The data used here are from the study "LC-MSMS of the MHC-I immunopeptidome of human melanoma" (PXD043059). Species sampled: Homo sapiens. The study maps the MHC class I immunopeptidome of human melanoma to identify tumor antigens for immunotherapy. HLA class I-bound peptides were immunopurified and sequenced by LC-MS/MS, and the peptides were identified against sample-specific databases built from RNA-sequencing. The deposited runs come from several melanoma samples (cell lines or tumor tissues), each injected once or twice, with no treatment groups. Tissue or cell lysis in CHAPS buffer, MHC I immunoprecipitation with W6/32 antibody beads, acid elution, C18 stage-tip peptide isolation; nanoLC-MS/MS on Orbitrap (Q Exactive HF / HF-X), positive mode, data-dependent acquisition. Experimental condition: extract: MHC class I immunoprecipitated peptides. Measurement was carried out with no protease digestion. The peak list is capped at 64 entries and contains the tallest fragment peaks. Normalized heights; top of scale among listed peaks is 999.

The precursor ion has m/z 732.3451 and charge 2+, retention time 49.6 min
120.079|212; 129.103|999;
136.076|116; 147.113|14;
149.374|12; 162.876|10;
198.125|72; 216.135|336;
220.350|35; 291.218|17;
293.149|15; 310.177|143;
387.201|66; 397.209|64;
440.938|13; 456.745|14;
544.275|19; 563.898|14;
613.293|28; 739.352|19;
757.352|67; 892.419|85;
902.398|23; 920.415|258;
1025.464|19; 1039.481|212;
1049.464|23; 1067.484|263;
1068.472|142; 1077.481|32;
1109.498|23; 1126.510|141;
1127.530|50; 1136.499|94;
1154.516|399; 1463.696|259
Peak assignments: 310.177: y2; 397.209: y3; 544.275: y4; 387.201: b3; 613.293: b5; 757.352: b7; 920.415: b8; 1067.484: b9; 1154.516: b10; 293.149: y2-NH3; 902.398: b8-H2O; 1049.464: b9-H2O; 1136.499: b10-H2O; 892.419: a8; 198.125: internal-SK-H2O; 216.135: internal-SK; 136.076: Imm-Y
Top candidate: ETRPEGSYFSKY (99%)
Monoisotopic mass: 1462.6729 Da; Precursor error: +1.9 ppm; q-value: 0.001; From protein: PALM2-AKAP2 fusion protein (PALM2AKAP2, Q9Y2D5)